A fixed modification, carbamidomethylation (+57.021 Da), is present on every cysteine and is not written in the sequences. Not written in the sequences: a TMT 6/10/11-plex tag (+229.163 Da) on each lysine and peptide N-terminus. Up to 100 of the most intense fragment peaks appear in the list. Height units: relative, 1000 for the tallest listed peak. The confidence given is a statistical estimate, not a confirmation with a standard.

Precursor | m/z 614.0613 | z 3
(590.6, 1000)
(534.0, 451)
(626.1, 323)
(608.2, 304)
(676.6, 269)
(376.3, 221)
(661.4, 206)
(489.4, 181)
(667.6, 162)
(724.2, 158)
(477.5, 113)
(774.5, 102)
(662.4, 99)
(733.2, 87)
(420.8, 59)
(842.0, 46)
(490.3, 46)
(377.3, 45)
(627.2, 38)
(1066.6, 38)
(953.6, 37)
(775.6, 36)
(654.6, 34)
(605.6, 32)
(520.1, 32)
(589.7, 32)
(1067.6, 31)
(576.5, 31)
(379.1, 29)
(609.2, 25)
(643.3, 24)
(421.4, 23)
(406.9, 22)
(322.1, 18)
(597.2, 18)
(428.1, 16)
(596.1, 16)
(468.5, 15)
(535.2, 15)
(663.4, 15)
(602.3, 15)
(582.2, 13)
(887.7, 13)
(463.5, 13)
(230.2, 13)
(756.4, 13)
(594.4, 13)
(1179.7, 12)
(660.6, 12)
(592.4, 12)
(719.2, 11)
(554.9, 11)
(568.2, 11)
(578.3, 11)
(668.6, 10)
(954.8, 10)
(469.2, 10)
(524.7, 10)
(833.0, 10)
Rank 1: RPEVELLLATLK (confidence 0.99)
Modified residues: only the fixed ones; Chemical formula: C79[13C]8H152N18[15N]2O22; Monoisotopic mass: 1839.1599 Da; Bond coverage: 7 of 11; Taxon: Paratrimastix pyriformis
Fragment annotation: 376.3 y1, 377.3 y1+i, 420.8 b5^2, 477.5 b6^2, 489.4 y2, 490.3 y2+i, 534.0 b7^2, 590.6 b8^2, 608.2 precursor-18^3, 626.1 b9^2, 643.3 y4-18, 661.4 y4, 662.4 y4+i, 667.6 b10-18^2, 676.6 b10^2, 724.2 b11-18^2 or b11-17^2, 733.2 b11^2, 774.5 y5, 775.6 y5+i, 953.6 b6, 954.8 b6+i, 1066.6 b7, 1067.6 b7+i, 1179.7 b8

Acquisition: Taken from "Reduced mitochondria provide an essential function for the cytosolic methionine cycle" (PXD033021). The sample comes from Paratrimastix pyriformis. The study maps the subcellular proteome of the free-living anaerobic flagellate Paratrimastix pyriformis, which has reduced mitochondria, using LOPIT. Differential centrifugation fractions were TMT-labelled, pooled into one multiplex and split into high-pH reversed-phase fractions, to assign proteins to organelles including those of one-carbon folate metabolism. The sample: material: cells; tmt channels: differential centrifugation subcellular fractions (LOPIT). The protein sample was treated with trypsin for digestion. Mass spectrometer: Orbitrap Fusion. Fragmentation method: CID. Fragment masses are of low resolution, good to about 0.5 m/z.